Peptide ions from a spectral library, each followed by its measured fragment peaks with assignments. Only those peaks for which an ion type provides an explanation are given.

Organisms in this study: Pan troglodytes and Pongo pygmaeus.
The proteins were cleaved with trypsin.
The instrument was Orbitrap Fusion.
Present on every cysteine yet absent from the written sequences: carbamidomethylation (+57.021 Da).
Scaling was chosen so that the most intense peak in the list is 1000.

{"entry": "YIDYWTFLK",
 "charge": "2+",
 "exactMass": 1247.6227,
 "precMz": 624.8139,
 "mz": [136.076, 249.158, 972.487, 857.472, 392.174, 277.153, 407.272, 694.388],
 "I": [1000, 882, 778, 650, 227, 177, 177, 177],
 "ion": ["Y immonium", "a(2)", "y(7)", "y(6)", "b(3)", "b(2)", "y(3)", "y(5)"]}
Match confidence: fairly confident

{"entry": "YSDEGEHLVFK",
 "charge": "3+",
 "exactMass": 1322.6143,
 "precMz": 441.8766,
 "mz": [136.076, 1160.554, 1073.526, 223.108, 147.114, 294.183, 958.502, 643.396, 940.489, 110.071, 393.253, 829.460, 120.080, 1142.554, 251.102, 197.130, 130.085, 772.430],
 "I": [1000, 702, 236, 105, 102, 70, 65, 61, 60, 55, 52, 49, 49, 48, 47, 33, 32, 25],
 "ion": ["Y immonium", "y(10)", "y(9)", "a(2)", "y(1)", "y(2)", "y(8)", "y(5)", "y(8)-H2O", "H immonium", "y(3)", "y(7)", "F immonium", "y(10)-H2O", "b(2)", "y(3)++", "y(1)-NH3", "y(6)"]}
Match confidence: confident

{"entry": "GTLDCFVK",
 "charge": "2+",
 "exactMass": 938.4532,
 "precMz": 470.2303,
 "mz": [120.080, 781.389, 668.305, 461.230, 159.077, 131.081, 391.198, 553.278, 254.150, 129.102, 147.114, 130.085, 793.355],
 "I": [1000, 628, 476, 280, 190, 110, 106, 87, 86, 85, 83, 22, 21],
 "ion": ["F immonium", "y(6)", "y(5)", "precursor-H2O++", "b(2)", "a(2)", "y(6)++", "y(4)", "b(3)-H2O", "y(1)-H2O", "y(1)", "y(1)-NH3", "b(7)"]}
Match confidence: fairly confident